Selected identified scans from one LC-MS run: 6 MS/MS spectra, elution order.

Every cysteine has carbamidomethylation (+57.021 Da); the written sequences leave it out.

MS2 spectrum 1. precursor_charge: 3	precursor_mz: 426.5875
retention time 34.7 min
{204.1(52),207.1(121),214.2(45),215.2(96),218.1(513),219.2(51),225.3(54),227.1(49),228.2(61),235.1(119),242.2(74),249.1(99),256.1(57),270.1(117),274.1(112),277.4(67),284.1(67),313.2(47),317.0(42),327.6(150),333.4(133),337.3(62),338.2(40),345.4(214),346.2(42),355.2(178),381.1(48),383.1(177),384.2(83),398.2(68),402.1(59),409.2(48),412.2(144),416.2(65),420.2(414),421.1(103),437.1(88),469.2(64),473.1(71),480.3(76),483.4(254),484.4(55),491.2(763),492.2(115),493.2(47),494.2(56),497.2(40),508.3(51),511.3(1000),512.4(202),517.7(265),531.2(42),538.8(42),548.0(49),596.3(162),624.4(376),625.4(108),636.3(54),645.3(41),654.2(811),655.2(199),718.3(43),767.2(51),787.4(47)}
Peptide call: KLLGVIYASDAK, 0.99
Fragment matches:
511.3  b5
654.2  y6
491.2  y5
218.1  y2
420.2  y4
624.4  b6
512.4  b5+i
655.2  y6+i
355.2  b3
327.6  y6²⁺
412.2  b4
207.1  b4²⁺
492.2  y5+i
625.4  b6+i
421.1  y4+i
242.2  b2
402.1  y4-H2O
636.3  y6-H2O
787.4  b7
214.2  a2

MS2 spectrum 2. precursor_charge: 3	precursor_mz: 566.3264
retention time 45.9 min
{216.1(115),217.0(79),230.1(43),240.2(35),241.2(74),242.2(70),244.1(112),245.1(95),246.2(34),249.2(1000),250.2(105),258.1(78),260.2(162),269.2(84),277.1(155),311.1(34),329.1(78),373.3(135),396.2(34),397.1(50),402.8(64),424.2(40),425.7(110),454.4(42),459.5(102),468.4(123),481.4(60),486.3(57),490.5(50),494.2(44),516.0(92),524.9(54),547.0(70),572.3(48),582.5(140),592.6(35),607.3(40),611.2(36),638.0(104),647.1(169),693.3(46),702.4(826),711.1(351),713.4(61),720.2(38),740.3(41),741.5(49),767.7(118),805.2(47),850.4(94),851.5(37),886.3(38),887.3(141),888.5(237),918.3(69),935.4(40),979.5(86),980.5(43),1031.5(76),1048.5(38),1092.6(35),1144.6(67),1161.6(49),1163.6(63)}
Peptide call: YIQEAIEHNIILIK, 0.99
Fragment matches:
249.2  a2
702.4  y12-H2O²⁺ or y12-NH3²⁺
711.1  y12²⁺
647.1  y11²⁺
260.2  y2
277.1  b2
582.5  y10²⁺
373.3  y3
468.4  y4-H2O
767.7  y13²⁺
425.7  y7²⁺ or y11-H2O³⁺
638.0  y11-H2O²⁺
979.5  y8
547.0  y9²⁺
1163.6  y10
713.4  y6
486.3  y4
490.5  y8²⁺
980.5  y8+i
424.2  b7²⁺
1092.6  y9

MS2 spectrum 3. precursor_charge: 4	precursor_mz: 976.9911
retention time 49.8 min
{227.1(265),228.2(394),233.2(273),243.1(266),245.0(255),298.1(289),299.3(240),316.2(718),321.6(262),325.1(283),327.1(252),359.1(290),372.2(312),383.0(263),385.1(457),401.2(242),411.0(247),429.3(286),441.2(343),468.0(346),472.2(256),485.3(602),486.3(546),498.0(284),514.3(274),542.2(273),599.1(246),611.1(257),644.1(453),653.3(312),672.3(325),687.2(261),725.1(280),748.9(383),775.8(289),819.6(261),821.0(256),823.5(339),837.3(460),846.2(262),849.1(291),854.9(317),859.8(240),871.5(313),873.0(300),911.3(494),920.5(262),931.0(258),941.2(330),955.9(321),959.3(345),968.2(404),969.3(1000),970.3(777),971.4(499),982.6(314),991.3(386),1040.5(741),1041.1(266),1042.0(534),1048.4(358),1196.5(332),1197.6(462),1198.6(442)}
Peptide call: EDAISDYNGHGTHVAGTIAANDSNGGIAGVAPEASLLIVK, 0.90
Fragment matches:
969.3  y9
970.3  y9+i
1040.5  y10
316.2  b3 or b6²⁺
991.3  b20²⁺
748.9  b14²⁺
1048.4  b21²⁺
823.5  b25³⁺
1196.5  y12
672.3  y6
955.9  b30³⁺ or b19²⁺
359.1  y3
298.1  b3-H2O
429.3  b4
498.0  b5-H2O
472.2  y4
245.0  b2
411.0  b4-H2O

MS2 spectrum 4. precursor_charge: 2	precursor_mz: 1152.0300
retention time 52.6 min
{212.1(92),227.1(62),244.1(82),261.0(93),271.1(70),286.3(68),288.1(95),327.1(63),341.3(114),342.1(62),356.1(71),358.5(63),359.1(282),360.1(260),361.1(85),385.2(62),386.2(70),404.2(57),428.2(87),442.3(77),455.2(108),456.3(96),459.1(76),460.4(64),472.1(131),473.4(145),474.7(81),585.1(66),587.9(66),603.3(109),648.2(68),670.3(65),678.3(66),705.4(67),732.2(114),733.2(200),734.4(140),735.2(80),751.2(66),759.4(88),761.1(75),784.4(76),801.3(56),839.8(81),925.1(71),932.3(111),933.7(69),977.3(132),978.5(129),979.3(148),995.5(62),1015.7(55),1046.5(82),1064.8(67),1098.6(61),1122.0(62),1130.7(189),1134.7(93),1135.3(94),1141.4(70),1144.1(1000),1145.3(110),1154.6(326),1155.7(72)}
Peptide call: RETNTMPQWAGSCWYFLR, 0.90
Fragment matches:
359.1  a3
733.2  b6
288.1  y2
784.4  y5
1141.4  y9-H2O
271.1  y2-NH3
705.4  a6
585.1  b5-NH3

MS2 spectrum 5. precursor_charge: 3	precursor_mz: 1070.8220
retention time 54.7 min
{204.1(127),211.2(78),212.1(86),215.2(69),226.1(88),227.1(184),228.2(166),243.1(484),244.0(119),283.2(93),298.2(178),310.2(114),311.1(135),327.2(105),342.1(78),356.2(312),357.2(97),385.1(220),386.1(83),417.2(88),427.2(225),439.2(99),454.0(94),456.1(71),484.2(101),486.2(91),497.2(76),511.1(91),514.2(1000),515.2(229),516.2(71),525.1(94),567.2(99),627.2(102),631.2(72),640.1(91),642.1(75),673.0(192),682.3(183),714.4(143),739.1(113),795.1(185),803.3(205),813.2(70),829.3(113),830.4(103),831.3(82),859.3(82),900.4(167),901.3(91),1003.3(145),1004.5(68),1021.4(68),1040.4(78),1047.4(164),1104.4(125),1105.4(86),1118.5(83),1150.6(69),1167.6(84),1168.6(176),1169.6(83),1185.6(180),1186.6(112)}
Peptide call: NQIAPGTEGGFTTYWPTGEVTSIYDACM[Oxidation]K, 0.90
Fragment matches:
243.1  b2
356.2  b3
427.2  b4
803.3  y6
682.3  b7
1003.3  y8
1104.4  y9
357.2  b3+i
525.1  y4
454.0  y3
640.1  y5
226.1  b2-NH3
1105.4  y9+i

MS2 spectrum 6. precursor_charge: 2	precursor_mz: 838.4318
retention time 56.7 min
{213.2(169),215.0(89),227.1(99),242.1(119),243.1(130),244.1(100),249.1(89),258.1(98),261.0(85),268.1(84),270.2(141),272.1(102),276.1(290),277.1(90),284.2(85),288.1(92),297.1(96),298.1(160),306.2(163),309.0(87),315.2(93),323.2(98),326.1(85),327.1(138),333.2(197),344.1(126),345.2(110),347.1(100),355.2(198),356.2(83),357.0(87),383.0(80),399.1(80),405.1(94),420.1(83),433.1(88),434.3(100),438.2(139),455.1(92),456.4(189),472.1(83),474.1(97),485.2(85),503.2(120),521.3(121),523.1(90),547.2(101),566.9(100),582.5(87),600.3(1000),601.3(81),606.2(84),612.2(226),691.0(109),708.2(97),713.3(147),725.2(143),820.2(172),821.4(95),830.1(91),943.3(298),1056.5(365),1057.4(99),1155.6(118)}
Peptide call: SAFQSVLDDIPGIGEK, 0.99
Fragment matches:
600.3  y6
1056.5  y10
943.3  y9
276.1  y2
333.2  y3
306.2  b3
713.3  y7
521.3  b5
503.2  y5
1155.6  y11
434.3  b4
1057.4  y10+i
258.1  y2-H2O
288.1  b3-H2O
485.2  y5-H2O
601.3  y6+i

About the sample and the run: Organism: Bacillus subtilis subsp. subtilis NCIB 3610 = ATCC 6051 = DSM 10. Cell pellets lysed in 6 M guanidine HCl with heating, methanol precipitation, reduction/alkylation (TCEP/CAA) in urea, overnight trypsin digestion, Strata-X desalting; peptides analysed by nanoLC-MS/MS on Orbitrap instruments. Experimental condition: strain: NCIB 3610; material: pellicle biofilm cells; time: 32 h. The proteins had been digested by trypsin. The experiment used HCD for fragmentation. MS2 resolution: low (0.5 m/z tolerance).